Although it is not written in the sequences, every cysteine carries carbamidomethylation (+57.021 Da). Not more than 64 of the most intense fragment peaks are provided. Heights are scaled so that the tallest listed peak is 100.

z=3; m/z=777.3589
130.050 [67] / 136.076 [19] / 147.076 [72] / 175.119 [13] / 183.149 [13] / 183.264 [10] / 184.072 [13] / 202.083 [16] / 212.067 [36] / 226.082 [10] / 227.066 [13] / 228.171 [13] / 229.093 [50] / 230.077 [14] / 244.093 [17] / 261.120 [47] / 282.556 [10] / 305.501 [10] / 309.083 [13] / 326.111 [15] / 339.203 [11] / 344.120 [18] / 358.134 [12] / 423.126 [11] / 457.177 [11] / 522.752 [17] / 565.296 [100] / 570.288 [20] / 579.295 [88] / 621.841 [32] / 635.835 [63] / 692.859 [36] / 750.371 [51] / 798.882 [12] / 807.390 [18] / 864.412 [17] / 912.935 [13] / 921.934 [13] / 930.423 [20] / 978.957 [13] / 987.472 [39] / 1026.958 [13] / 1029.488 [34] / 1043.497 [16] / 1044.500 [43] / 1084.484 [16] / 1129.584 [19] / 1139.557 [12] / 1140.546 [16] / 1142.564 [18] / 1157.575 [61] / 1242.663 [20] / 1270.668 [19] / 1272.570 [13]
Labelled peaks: 147.076 = y1, 261.120 = y2, 228.171 = b2, 987.472 = b8, 1044.500 = b9, 522.752 = b9^2, 1157.575 = b10, 579.295 = b10^2, 1270.668 = b11, 635.835 = b11^2, 692.859 = b12^2, 750.371 = b13^2, 807.390 = b14^2, 864.412 = b15^2, 130.050 = y1-17, 244.093 = y2-17, 358.134 = y3-17, 339.203 = b3-18, 1139.557 = b10-18, 1140.546 = b10-17, 570.288 = b10-18^2, 798.882 = b14-17^2, 1026.958 = b18-17^2, 1129.584 = a10, 1242.663 = a11, 202.083 = int. ND-28, 229.093 = int. NN, 230.077 = int. ND, 344.120 = int. NDN, 457.177 = int. NNNN
Candidate sequences:
1) KVESEREEGLLNDNNNNNNQ (prob. 99%)
Molecular formula: C91H148N32O40 | Monoisotopic mass: 2329.0531 Da | Share of listed intensity explained: 66% | Cleavages seen: 11 of 19 | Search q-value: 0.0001 | Species: Cajanus cajan

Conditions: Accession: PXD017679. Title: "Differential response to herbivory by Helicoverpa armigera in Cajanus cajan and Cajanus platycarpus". The sample was taken from Cajanus cajan. Conditions of this sample: material: leaf. Protein digestion was performed with trypsin. Instrument | Q Exactive HF.